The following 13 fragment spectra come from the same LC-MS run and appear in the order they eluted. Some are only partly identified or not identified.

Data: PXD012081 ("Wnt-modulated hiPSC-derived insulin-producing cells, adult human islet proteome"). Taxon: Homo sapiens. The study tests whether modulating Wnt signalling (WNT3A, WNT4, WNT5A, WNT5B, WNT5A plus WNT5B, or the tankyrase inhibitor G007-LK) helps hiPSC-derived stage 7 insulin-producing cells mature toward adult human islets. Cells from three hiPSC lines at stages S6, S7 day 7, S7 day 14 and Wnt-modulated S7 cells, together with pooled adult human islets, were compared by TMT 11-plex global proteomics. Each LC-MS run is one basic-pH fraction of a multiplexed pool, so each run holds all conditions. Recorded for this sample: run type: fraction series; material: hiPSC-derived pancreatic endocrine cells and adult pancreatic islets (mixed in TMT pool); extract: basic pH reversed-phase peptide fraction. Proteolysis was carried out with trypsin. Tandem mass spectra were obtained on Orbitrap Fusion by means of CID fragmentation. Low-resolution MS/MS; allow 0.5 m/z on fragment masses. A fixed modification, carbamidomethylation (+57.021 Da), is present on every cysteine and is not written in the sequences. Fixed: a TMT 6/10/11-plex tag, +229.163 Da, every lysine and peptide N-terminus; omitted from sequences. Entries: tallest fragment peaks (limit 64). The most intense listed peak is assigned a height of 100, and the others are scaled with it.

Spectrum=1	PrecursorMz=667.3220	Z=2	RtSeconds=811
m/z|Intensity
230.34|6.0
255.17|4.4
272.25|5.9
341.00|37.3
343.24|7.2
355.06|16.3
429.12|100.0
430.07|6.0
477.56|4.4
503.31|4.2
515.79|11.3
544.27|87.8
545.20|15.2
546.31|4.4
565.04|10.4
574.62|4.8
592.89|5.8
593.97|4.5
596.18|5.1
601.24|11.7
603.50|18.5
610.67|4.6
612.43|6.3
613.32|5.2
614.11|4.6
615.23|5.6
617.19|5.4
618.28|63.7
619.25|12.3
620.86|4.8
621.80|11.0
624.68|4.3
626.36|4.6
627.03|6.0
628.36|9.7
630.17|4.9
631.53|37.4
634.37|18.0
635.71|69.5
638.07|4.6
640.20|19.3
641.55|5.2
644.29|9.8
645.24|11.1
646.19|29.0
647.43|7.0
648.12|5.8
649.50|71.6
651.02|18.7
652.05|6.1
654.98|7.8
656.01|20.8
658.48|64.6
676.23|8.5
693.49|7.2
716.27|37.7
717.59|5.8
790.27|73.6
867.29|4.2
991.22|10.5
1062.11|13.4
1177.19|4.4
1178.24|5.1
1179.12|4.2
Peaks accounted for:
mz,ion
272.25,y2
544.27,y5
716.27,y7
991.22,y9
343.24,b1
503.31,b2
618.28,b3
790.27,b5
255.17,y2-NH3
601.24,b3-NH3
658.48,p-H2O++
545.20,y5 isotope
619.25,b3 isotope
First choice: ICDGN[Deamidated]SANPR
How sure: 95%
Other candidates: n/a
Backbone bonds with an ion: 5 of 9
Protein match: Laminin subunit alpha-1 (LAMA1, P25391)
Location: 68-77
Protein's organism: Homo sapiens

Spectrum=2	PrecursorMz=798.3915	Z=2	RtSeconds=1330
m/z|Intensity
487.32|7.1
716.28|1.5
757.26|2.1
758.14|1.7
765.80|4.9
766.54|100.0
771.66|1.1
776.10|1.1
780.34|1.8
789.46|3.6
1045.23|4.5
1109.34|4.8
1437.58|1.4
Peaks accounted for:
mz,ion
487.32,y4
1109.34,b7
789.46,p-H2O++
First choice: TQQEM[Oxidation]MDAQLR
How sure: 35%
Other candidates: TQQEMM[Oxidation]DAQLR, 20%

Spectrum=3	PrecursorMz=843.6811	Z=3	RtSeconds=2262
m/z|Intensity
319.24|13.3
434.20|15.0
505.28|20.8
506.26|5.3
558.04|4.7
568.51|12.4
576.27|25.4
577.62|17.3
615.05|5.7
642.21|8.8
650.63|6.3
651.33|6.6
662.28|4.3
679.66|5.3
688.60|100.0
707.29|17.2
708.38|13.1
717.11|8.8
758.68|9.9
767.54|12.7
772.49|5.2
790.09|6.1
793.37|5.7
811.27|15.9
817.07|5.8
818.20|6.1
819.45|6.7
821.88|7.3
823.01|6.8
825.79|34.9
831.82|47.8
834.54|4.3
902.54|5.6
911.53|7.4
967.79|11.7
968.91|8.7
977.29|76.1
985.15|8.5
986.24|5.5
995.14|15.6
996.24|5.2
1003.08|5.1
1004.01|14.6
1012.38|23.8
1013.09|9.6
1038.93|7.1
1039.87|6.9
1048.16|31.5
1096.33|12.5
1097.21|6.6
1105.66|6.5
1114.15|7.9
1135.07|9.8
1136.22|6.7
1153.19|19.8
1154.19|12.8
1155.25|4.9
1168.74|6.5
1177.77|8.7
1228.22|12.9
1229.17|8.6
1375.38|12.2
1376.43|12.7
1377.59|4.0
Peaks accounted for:
mz,ion
319.24,y3
434.20,y4
505.28,y5
576.27,y6
707.29,y7
995.14,y9
577.62,y11++
650.63,y12++
772.49,y14++
662.28,b4
985.15,b6
1228.22,b8
1375.38,b9
688.60,b9++
717.11,b10++
767.54,b11++
911.53,b13++
977.29,b14++
1012.38,b15++
1048.16,b16++
1105.66,b17++
1177.77,b19++
902.54,b13-H2O++
967.79,b14-H2O++
1038.93,b16-H2O++
506.26,y5 isotope
986.24,b6 isotope
996.24,y9 isotope
1229.17,b8 isotope
1376.43,b9 isotope
First choice: QCSGYCENFGTCQMAADGSR at M+1
How sure: 98%
Other candidates: n/a
Backbone bonds with an ion: 12 of 19
Protein match: Prolow-density lipoprotein receptor-related protein 1 (LRP1, Q07954)
Location: 4307-4326
Protein's organism: Homo sapiens

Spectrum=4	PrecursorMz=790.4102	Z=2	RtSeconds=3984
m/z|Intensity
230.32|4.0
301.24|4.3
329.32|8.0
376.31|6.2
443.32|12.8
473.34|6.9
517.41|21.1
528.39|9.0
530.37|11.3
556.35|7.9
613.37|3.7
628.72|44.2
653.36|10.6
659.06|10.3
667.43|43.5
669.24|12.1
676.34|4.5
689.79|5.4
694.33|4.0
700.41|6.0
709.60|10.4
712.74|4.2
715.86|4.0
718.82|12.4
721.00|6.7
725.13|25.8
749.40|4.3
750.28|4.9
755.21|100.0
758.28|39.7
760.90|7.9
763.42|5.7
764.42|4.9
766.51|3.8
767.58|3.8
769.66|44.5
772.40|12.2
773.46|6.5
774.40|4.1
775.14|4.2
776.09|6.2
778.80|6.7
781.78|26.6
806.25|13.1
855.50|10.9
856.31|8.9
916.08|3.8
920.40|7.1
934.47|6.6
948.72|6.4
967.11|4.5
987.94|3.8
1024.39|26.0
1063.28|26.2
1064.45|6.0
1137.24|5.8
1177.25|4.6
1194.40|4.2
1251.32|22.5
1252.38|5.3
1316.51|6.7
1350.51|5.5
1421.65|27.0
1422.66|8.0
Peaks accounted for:
mz,ion
517.41,y4
1024.39,y9
1251.32,y11
329.32,b1
443.32,b2
556.35,b3
613.37,b4
700.41,b5
934.47,b7
667.43,b10++
301.24,a1
528.39,a3
1252.38,y11 isotope
First choice: VNIGSSFENRPM
How sure: 99%
Other candidates: n/a
Backbone bonds with an ion: 8 of 11
Protein match: Carboxypeptidase A2 (CPA2, P48052)
Location: 147-158
Protein's organism: Homo sapiens
Peptide ends: one end was not made by the enzyme

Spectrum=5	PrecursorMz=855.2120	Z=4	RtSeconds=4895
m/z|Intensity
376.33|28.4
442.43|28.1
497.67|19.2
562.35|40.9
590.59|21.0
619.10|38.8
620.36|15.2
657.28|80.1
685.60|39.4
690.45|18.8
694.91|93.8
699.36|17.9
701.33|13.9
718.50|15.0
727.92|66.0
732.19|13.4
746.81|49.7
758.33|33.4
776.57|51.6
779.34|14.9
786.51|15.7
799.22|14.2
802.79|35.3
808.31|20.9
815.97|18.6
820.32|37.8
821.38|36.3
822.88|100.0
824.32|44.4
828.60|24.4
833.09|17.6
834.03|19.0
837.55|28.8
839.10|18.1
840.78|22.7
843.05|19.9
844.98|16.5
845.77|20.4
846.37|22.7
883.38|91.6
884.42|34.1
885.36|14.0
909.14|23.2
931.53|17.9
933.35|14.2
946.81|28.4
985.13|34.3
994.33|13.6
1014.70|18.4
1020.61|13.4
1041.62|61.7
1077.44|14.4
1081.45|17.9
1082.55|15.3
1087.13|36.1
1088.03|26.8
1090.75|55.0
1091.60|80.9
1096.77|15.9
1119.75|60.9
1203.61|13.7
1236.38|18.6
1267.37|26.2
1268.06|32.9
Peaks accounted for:
mz,ion
376.33,y1
562.35,y2
699.36,y3
883.38,y5
442.43,y5++
590.59,y8++
619.10,y9++
933.35,y14++
799.22,y17+++
844.98,y18+++
685.60,b4
690.45,b8++
776.57,b10++
985.13,b13++
657.28,b13+++
1041.62,b14++
694.91,b14+++
727.92,b15+++
1119.75,b16++
746.81,b16+++
779.34,b17+++
1203.61,b18++
802.79,b18+++
1268.06,b19++
845.77,b19+++
786.51,y4 or b5
884.42,y5 isotope
First choice: QVEVTVHKGDECQLVGPAQPSHWK at M+1
How sure: 60%
Other candidates: QVEVTVHKGDECQLVGPAQ[Deamidated]PSHWK, 20%
Protein match: Plectin (PLEC, Q15149)
Location: 954-977
Protein's organism: Homo sapiens

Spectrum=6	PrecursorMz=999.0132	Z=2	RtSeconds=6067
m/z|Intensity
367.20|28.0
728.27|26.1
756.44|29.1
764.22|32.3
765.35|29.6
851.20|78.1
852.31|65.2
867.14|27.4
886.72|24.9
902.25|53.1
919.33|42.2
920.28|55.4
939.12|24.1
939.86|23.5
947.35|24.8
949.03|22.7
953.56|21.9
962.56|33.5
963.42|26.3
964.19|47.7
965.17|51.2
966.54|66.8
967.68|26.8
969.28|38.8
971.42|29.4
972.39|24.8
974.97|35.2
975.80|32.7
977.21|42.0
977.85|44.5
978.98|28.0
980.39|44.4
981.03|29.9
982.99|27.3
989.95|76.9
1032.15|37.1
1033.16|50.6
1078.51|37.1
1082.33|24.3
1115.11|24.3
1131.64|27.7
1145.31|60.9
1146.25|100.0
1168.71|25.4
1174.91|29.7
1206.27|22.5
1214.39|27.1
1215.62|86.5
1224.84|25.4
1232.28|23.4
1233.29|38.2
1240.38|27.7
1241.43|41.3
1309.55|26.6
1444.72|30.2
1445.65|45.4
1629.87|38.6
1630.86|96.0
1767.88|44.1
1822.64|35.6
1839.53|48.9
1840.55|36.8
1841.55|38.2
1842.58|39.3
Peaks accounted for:
mz,ion
764.22,y6
851.20,y7
964.19,y8
1240.38,y10
1444.72,y12
1629.87,y14
367.20,b1
756.44,b5
919.33,b6
1145.31,b8
1232.28,b9
947.35,y8-NH3
902.25,b6-NH3
1214.39,b9-H2O
728.27,a5
First choice: HGQGFYLISPSEFER at M+1
How sure: 99%
Other candidates: n/a
Backbone bonds with an ion: 7 of 14
Protein match: Lethal(2) giant larvae protein homolog 1 (LLGL1, Q15334)
Location: 920-934
Protein's organism: Homo sapiens

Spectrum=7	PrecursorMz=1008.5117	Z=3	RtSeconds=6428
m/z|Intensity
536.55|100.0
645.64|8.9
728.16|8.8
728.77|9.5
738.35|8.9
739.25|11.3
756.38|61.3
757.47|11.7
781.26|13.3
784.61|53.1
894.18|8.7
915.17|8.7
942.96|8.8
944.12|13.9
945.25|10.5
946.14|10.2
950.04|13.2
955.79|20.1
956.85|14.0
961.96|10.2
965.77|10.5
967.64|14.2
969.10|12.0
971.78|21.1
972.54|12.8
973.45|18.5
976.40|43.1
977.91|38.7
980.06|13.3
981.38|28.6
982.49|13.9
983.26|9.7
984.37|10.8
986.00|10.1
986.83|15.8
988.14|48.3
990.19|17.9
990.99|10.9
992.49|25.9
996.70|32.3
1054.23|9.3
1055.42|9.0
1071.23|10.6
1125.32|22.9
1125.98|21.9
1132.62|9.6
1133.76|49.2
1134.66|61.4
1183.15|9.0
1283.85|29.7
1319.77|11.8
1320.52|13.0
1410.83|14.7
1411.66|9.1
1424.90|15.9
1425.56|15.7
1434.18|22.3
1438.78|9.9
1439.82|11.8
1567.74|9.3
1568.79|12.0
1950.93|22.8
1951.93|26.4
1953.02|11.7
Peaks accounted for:
mz,ion
984.37,y8
536.55,y9++
728.77,y13++
1133.76,y19++
1283.85,y22++
756.38,b5
1567.74,b11
784.61,b11++
976.40,b15++
1319.77,b21++
1424.90,b23++
1438.78,y13-NH3
738.35,b5-H2O
967.64,b15-H2O++ or y8-NH3
757.47,b5 isotope
First choice: ARPSDQVFCYNPATDSWSAVRPLR at M+1
How sure: 90%
Other candidates: n/a
Backbone bonds with an ion: 7 of 23
Protein match: Kelch repeat and BTB domain-containing protein 11 (KBTBD11, O94819)
Location: 376-399
Protein's organism: Homo sapiens

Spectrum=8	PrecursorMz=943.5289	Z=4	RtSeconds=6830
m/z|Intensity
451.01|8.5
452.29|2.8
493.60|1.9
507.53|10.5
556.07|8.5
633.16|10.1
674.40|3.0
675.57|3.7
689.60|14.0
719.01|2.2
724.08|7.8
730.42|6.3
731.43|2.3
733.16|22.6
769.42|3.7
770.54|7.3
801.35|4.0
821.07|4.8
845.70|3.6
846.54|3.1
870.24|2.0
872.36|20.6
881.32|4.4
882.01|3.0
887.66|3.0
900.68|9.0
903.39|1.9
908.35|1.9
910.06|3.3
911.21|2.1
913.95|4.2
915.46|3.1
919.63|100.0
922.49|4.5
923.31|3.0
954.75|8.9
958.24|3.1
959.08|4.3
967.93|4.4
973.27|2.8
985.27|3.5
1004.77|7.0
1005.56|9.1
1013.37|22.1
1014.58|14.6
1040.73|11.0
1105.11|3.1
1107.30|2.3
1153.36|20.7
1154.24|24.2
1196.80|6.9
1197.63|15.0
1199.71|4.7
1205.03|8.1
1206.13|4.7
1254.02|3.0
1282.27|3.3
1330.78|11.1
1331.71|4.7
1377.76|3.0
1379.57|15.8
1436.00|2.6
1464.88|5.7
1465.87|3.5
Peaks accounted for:
mz,ion
633.16,y4
730.42,y5
954.75,y17++
1040.73,y19++
1105.11,y20++
1153.36,y21++
1282.27,y24++
1330.78,y25++
1379.57,y26++
674.40,b2
900.68,b4
451.01,b4++
1013.37,b5
507.53,b5++
556.07,b6++
1377.76,b9
689.60,b9++
1464.88,b10
733.16,b10++
872.36,a4 or b13-H2O++
731.43,y5 isotope
1465.87,b10 isotope
First choice: SKPELPPGLSPEATAPVTPSRPEGGEPGLSK at M+1
How sure: 85%
Other candidates: n/a
Backbone bonds with an ion: 12 of 30
Protein match: Partner of Y14 and mago (PYM1, Q9BRP8)
Location: 55-85
Protein's organism: Homo sapiens

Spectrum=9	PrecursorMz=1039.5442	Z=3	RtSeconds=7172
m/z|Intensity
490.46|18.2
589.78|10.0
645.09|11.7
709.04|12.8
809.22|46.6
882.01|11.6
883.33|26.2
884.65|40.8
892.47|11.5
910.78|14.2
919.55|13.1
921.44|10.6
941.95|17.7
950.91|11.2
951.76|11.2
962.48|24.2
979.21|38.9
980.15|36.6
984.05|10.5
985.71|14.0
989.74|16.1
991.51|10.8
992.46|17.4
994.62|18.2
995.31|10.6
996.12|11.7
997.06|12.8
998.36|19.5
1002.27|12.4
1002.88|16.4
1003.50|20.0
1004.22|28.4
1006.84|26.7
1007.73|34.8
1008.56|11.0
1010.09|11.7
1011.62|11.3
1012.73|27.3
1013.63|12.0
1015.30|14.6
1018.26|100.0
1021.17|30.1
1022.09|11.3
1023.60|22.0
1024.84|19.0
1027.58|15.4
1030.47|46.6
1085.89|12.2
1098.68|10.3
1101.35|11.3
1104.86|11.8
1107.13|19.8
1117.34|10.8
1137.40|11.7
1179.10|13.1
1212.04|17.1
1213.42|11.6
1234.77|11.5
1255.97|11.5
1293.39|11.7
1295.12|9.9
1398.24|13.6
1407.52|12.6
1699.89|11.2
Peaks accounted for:
mz,ion
979.21,y9
589.78,y12++
1293.39,y13
995.31,y19++
883.33,b6
1030.47,b7
882.01,y8 or y17++
1117.34,b19++ or y21++
First choice: IGQELLFPPQENVQDAGAPGGHTQNLR at M+1
How sure: 60%
Other candidates: n/a

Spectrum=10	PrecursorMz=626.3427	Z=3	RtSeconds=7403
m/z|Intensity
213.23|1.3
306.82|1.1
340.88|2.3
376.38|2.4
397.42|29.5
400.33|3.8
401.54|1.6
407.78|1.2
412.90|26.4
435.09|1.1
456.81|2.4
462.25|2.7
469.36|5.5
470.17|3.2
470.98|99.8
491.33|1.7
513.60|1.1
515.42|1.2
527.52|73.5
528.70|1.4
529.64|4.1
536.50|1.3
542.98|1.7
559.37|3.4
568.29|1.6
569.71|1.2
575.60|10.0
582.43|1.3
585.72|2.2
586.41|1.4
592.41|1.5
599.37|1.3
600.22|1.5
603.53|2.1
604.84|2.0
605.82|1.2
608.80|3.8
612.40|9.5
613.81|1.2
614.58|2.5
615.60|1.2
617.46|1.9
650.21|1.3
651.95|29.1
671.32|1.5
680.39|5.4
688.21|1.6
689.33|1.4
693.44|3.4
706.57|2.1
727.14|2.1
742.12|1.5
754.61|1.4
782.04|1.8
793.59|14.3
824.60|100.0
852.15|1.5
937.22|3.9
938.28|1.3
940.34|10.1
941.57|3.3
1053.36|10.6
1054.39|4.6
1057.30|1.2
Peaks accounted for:
mz,ion
400.33,y3
612.40,y5
824.60,y7
412.90,y7++
469.36,y8++
680.39,b5
793.59,b6
397.42,b6++
940.34,b7
470.98,b7++
527.52,b8++
575.60,b9++
First choice: PAGPQLFLPDPDPQR
How sure: 99%
Other candidates: n/a
Backbone bonds with an ion: 7 of 14
Protein match: Protein PAXX (PAXX, Q9BUH6)
Location: 155-169
Protein's organism: Homo sapiens

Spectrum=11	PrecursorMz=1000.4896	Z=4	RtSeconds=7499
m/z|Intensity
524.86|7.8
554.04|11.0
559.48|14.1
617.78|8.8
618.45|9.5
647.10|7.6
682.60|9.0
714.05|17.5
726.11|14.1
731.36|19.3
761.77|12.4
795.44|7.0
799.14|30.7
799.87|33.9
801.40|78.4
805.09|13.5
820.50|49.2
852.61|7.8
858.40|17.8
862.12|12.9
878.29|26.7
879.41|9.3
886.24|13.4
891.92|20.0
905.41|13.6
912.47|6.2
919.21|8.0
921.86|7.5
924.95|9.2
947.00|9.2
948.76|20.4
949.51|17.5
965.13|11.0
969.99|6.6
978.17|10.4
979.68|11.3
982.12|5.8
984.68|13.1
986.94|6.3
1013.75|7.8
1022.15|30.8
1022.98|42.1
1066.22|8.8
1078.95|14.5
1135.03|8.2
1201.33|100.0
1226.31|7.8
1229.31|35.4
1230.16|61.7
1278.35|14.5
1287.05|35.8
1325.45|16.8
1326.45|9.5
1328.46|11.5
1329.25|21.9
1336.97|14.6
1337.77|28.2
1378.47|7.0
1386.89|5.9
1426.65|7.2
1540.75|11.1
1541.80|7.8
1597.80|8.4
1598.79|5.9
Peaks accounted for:
mz,ion
820.50,y3
554.04,y6++
647.10,y8++
726.11,y10++
805.09,y12++
862.12,y13++
905.41,y14++
1022.98,y16++
1078.95,y17++
1201.33,y19++
801.40,y19+++
1229.31,y20++
1287.05,y21++
858.40,y21+++
1336.97,y22++
891.92,y22+++
1386.89,y23++
924.95,y23+++
731.36,b5
878.29,b6
1226.31,b9
1325.45,b10
1426.65,b11
1540.75,b12
1597.80,b13
978.17,b16++ or y24+++
879.41,b6 isotope
1326.45,b10 isotope
1541.80,b12 isotope
1598.79,b13 isotope
First choice: GSDELFSTCVTNGPFIM[Oxidation]SSNSASAAN[Deamidated]GNDSKK at M+1
How sure: 80%
Other candidates: GSDELFSTCVTNGPFIM[Oxidation]SSNSASAANGN[Deamidated]DSKK at M+1, 10%
Protein match: Polypyrimidine tract-binding protein 1 (PTBP1, P26599)
Location: 15-46
Protein's organism: Homo sapiens

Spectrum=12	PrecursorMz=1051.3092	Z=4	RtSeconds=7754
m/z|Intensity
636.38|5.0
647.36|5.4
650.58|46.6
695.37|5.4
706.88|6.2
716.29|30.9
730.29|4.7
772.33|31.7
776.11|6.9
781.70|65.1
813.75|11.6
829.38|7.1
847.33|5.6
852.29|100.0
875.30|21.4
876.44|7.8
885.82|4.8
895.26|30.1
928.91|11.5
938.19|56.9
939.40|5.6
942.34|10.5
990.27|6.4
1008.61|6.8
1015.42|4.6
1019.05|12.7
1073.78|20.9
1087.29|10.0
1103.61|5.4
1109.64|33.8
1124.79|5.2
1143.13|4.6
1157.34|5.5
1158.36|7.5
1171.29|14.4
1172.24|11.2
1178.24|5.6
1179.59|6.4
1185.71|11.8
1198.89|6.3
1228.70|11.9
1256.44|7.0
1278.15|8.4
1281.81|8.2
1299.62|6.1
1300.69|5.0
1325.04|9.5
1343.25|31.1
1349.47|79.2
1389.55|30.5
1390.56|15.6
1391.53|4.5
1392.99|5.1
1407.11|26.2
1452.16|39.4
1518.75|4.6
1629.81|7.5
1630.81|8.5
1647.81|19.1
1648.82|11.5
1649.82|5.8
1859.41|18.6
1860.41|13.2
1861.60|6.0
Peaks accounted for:
mz,ion
647.36,y5
776.11,y6
875.30,y7
990.27,y8
1389.55,y12
695.37,y12++
1518.75,y13
1647.81,y14
1452.16,y23++
1087.29,y24+++
730.29,b5
829.38,b6
942.34,b7
1299.62,b8
650.58,b8++
1073.78,b13++
781.70,b15+++
1278.15,b17++
852.29,b17+++
1407.11,b19++
938.19,b19+++
1109.64,b24+++
1185.71,b26+++
1228.70,b27+++
1343.25,b30+++
813.75,b11++ or b16+++
895.26,b18+++ or b12++
1281.81,y30+++ or b8-H2O
1630.81,y24++ or y14-NH3
876.44,y7 isotope
1300.69,b8 isotope
1390.56,y12 isotope
1648.82,y14 isotope
First choice: EGLNSVIKPTQYKPVPDEEPNSTDVEETLER at M+1
How sure: 60%
Other candidates: EGLNSVIKPTQ[Deamidated]YKPVPDEEPNSTDVEETLER, 20%
Protein match: Tropomodulin-1 (TMOD1, P28289)
Location: 159-189
Protein's organism: Homo sapiens

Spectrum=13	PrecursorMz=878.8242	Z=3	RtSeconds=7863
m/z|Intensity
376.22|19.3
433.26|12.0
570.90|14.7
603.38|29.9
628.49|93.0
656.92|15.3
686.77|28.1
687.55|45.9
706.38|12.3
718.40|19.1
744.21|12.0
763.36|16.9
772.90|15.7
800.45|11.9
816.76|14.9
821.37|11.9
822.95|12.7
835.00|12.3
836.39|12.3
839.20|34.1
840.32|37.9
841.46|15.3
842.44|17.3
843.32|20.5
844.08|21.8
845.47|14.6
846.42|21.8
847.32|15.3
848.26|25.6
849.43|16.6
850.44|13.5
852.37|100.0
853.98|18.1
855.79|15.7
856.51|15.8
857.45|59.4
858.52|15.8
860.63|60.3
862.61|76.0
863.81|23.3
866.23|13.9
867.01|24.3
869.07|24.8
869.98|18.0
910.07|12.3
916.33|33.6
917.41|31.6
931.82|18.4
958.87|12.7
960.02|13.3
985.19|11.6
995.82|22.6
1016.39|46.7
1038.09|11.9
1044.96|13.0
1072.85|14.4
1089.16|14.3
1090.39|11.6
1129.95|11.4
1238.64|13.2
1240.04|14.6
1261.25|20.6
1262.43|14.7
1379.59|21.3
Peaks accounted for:
mz,ion
376.22,y1
433.26,y2
603.38,y4
718.40,y5
1379.59,y11
570.90,b9++
628.49,b10++
656.92,b11++
706.38,b12++
763.36,b13++
958.87,b16++
1016.39,b17++
1044.96,b18++
1129.95,b20++
856.51,b6-NH3
First choice: RSVLTSPVAN[Deamidated]GVNLDYDGLGK
How sure: 90%
Other candidates: n/a
Backbone bonds with an ion: 10 of 20
Protein match: Lysine-specific demethylase 2A (KDM2A, Q9Y2K7)
Location: 389-409
Protein's organism: Homo sapiens